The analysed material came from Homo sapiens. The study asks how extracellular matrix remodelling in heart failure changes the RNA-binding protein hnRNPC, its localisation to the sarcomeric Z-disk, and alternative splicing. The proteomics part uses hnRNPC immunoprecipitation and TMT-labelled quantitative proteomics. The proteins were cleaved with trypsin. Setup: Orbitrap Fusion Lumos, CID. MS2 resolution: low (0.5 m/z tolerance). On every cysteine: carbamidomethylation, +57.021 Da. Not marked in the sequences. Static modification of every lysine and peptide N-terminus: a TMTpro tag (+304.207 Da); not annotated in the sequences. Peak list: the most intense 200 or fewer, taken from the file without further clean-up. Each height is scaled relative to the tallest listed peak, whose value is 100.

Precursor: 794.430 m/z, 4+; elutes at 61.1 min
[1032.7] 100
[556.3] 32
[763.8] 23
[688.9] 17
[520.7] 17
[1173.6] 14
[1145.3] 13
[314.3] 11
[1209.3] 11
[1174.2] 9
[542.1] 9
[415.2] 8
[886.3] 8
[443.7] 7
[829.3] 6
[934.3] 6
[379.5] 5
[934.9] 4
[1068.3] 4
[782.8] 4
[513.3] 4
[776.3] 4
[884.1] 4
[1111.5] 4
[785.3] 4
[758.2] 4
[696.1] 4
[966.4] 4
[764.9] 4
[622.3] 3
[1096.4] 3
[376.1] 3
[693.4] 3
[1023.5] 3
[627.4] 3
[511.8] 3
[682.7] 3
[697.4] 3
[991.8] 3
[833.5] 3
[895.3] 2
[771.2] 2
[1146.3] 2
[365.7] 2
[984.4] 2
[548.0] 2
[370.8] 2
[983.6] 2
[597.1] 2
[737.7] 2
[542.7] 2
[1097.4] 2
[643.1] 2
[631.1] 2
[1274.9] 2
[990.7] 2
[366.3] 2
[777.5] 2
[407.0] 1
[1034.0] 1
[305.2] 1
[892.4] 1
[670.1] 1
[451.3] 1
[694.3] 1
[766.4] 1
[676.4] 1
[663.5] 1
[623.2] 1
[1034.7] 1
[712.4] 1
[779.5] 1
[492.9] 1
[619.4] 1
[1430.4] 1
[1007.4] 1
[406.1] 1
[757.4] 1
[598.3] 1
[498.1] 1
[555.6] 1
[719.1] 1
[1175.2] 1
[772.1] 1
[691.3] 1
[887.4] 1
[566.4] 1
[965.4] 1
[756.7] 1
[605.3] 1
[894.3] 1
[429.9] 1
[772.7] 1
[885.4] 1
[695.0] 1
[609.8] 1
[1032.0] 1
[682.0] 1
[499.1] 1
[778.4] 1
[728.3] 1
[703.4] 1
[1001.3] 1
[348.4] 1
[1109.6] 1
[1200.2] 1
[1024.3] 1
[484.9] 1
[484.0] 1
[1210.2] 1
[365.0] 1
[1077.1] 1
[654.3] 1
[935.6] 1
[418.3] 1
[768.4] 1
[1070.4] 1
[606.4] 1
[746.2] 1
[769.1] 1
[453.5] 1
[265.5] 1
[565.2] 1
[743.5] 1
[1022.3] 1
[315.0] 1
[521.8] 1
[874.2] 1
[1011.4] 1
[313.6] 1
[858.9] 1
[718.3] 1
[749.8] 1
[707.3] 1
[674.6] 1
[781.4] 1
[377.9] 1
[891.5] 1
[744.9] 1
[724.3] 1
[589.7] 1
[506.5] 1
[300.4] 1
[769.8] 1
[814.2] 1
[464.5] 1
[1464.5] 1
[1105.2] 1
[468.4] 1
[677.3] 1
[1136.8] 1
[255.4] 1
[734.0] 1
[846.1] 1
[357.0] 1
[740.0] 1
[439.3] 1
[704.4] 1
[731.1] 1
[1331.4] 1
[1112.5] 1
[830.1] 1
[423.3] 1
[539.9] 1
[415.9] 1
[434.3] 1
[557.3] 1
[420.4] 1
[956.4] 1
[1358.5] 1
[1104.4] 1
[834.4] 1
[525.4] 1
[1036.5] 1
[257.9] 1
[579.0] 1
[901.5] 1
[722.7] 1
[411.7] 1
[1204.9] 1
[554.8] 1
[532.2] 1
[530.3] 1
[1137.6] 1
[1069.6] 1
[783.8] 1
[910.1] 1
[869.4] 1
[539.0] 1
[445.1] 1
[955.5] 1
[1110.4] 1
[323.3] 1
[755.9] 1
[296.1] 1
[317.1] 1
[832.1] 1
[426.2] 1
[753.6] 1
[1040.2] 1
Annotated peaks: 556.3 y4, 833.5 y14^2, 884.1 y15^2, 934.9 y16^2, 1032.7 y18^2, 688.9 y18^3, 1145.3 y21^2, 763.8 y21^3, 1173.6 y22^2, 1209.3 y23^2, 376.1 b1, 513.3 b2, 627.4 b3, 314.3 b3^2, 758.2 b4, 829.3 b5, 415.2 b5^2, 886.3 b6, 443.7 b6^2, 1111.5 b9, 966.4 b7-NH3, 520.7 b8^2 or y8^2, 557.3 y4+i, 887.4 b6+i, 1112.5 b9+i
Candidate peptides:
1. AHNMAGPGAPVTTTEPVTVQEILQRPR | almost certain
Monoisotopic mass: 3173.6940 Da
Matched intensity: 59%
Cleavages seen: 11 of 26
From protein: Myosin-binding protein C, cardiac-type (MYBPC3, Q14896)
Residues: 946-972
Taxon: Homo sapiens
Observed mass: 3173.691 Da